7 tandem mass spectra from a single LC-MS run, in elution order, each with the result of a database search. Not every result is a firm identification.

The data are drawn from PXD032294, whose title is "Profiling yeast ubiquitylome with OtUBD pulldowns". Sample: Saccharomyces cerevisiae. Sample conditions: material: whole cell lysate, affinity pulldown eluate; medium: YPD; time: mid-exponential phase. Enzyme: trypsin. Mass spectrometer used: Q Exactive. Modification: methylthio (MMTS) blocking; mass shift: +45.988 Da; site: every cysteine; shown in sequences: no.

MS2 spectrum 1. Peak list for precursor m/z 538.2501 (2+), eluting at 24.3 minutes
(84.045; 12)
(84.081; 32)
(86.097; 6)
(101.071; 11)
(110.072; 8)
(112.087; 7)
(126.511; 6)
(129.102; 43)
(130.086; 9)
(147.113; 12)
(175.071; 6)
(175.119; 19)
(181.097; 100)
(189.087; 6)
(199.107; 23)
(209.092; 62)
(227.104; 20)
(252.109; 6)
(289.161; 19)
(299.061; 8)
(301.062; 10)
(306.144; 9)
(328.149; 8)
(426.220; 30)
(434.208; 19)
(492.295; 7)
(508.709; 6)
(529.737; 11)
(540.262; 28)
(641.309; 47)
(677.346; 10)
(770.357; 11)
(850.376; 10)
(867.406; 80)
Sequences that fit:
1) [Gln->pyro-Glu]-QPPETNHNR, 0.99
Chemical formula: C44H66N16O16
Calculated monoisotopic mass: 1074.4843 Da
Backbone bonds with an ion: 7 of 8
Protein match: Probable phosphatase PSR2 (PSR2, Q07949)
Labelled peaks:
- 84.045: a(1)+
- 101.071: Imm-Q
- 110.072: Imm-H
- 112.087: Imm-R-NH3
- 175.119: y(1)+
- 181.097: a(2)+
- 199.107: internal PE-CO
- 209.092: b(2)+
- 227.104: internal PE
- 252.109: internal NH
- 289.161: y(2)+
- 306.144: b(3)+
- 328.149: internal PET
- 426.220: y(3)+
- 434.208: y(7)++
- 529.737: parent-NH3++
- 540.262: y(4)+
- 641.309: y(5)+
- 770.357: y(6)+
- 850.376: y(7)-NH3+
- 867.406: y(7)+

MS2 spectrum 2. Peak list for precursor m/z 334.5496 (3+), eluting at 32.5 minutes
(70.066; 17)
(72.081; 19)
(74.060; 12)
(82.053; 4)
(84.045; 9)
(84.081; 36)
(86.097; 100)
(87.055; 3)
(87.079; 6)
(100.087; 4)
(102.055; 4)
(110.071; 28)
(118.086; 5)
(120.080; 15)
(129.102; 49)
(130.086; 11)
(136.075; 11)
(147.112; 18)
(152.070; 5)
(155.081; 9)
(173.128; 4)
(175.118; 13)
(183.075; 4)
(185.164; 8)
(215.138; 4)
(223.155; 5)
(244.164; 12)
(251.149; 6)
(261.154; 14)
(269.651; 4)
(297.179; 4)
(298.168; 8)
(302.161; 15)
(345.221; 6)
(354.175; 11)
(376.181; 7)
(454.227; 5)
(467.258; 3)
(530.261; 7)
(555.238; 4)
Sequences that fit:
1) AKIEATLKK, 0.60
Labelled peaks:
- 74.060: y(1)++
- 84.045: Imm-E-H2O
- 84.081: Imm-K-NH3
- 86.097: Imm-L/I
- 102.055: Imm-E
- 129.102: y(1)-H2O+
- 130.086: y(1)-NH3+
- 147.112: y(1)+

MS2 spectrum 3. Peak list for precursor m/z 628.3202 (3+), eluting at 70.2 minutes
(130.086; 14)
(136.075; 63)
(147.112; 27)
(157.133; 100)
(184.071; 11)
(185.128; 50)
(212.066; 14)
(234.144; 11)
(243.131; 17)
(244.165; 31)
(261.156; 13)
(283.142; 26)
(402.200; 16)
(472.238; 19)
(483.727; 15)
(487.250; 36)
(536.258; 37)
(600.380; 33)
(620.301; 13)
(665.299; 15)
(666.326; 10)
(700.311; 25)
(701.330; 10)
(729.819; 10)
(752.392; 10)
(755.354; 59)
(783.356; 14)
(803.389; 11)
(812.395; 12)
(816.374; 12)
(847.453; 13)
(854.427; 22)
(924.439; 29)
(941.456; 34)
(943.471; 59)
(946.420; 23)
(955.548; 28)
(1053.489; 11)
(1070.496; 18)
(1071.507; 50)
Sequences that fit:
1) NNQDLELLPHEQAHPK, 0.60
Labelled peaks:
- 130.086: y(1)-NH3+
- 147.112: y(1)+
- 212.066: b(2)-NH3+
- 244.165: y(2)+
- 472.238: y(8)++
- 943.471: y(8)+

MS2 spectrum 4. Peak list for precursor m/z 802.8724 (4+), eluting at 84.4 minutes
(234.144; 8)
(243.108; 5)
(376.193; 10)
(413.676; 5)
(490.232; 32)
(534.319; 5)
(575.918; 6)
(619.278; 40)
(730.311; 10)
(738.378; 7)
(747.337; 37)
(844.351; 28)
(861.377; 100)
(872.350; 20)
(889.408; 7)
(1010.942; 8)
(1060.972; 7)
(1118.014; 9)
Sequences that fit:
1) TIIGPAKDWDESKSEYGNENINQENSNR, 0.90
Chemical formula: C134H206N40O52
Calculated monoisotopic mass: 3207.4705 Da
Backbone bonds with an ion: 6 of 27
Protein match: Protein MAM3 (MAM3, Q12296)
Labelled peaks:
- 243.108: internal NQ
- 376.193: y(3)+
- 490.232: y(4)+
- 619.278: y(5)+
- 730.311: y(6)-NH3+
- 747.337: y(6)+
- 844.351: y(7)-NH3+
- 861.377: y(7)+
- 1118.014: b(20)++

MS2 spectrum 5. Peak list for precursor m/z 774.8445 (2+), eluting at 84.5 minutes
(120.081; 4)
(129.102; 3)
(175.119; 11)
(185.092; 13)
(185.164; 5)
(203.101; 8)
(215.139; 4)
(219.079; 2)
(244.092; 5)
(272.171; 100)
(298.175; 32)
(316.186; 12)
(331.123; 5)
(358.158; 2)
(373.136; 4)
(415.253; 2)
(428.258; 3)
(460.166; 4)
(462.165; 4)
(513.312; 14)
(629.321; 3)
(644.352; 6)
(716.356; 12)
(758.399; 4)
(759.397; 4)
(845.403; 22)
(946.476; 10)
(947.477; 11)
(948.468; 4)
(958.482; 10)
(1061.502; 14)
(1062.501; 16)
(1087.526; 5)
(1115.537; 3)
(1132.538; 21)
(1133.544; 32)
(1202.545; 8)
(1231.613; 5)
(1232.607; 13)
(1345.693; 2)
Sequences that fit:
1) MSQDEIESIEDPR, 0.99
Chemical formula: C62H101N17O27S
Calculated monoisotopic mass: 1547.6774 Da
Backbone bonds with an ion: 9 of 12
Protein match: Ribosome assembly protein 1 (RIA1, P53893)
Labelled peaks:
- 175.119: y(1)+
- 219.079: b(2)+
- 272.171: y(2)+
- 331.123: internal SQD
- 358.158: internal DEI
- 373.136: internal QDE
- 460.166: internal SQDE
- 462.165: b(4)+
- 629.321: y(5)+
- 716.356: y(6)+
- 845.403: y(7)+
- 958.482: y(8)+
- 1087.526: y(9)+
- 1202.545: y(10)+

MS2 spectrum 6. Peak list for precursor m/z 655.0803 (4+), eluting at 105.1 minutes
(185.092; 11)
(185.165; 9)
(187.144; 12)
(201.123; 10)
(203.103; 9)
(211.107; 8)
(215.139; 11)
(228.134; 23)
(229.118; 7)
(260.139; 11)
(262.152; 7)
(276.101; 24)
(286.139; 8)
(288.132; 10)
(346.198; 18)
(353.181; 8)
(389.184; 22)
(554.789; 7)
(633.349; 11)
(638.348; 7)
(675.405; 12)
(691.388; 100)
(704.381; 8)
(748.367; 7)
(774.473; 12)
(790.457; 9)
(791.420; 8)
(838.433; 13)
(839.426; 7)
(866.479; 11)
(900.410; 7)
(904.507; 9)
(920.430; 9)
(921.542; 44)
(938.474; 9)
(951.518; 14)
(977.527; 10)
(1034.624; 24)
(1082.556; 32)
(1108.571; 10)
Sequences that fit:
1) TTTWDDPRLPSSLDQNVPQYKR, 0.90
Chemical formula: C114H177N33O38
Calculated monoisotopic mass: 2616.2932 Da
Backbone bonds with an ion: 6 of 21
Protein match: E3 ubiquitin-protein ligase RSP5 (RSP5, P39940)
Labelled peaks:
- 185.092: b(2)-H2O+
- 203.103: b(2)+
- 286.139: b(3)-H2O+
- 346.198: y(5)++
- 389.184: internal TTW
- 633.349: y(16)+++
- 691.388: y(5)+
- 790.457: y(6)+
- 839.426: y(21)+++
- 904.507: y(7)+

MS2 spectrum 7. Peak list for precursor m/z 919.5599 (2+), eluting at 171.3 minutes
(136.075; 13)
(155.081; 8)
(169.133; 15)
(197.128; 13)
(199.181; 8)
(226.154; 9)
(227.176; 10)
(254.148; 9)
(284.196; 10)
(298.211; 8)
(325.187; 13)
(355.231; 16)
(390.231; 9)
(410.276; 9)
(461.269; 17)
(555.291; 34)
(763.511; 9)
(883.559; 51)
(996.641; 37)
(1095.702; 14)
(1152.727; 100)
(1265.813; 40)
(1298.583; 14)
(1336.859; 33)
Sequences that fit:
1) TFGPVALGVLPVILAAATK, 0.90
Chemical formula: C88H148N20O22
Calculated monoisotopic mass: 1837.1077 Da
Backbone bonds with an ion: 8 of 18
Protein match: Uncharacterized protein YNR040W (YNR040W, P53736)
Labelled peaks:
- 155.081: internal GP
- 169.133: internal PV-CO
- 197.128: internal PV
- 199.181: internal IL-CO
- 227.176: internal IL
- 254.148: internal GPV
- 284.196: internal VAL
- 298.211: internal ILA
- 325.187: internal GPVA
- 390.231: y(4)+
- 461.269: y(5)+
- 555.291: b(6)-H2O+
- 883.559: y(9)+
- 996.641: y(10)+
- 1095.702: y(11)+
- 1152.727: y(12)+
- 1265.813: y(13)+
- 1336.859: y(14)+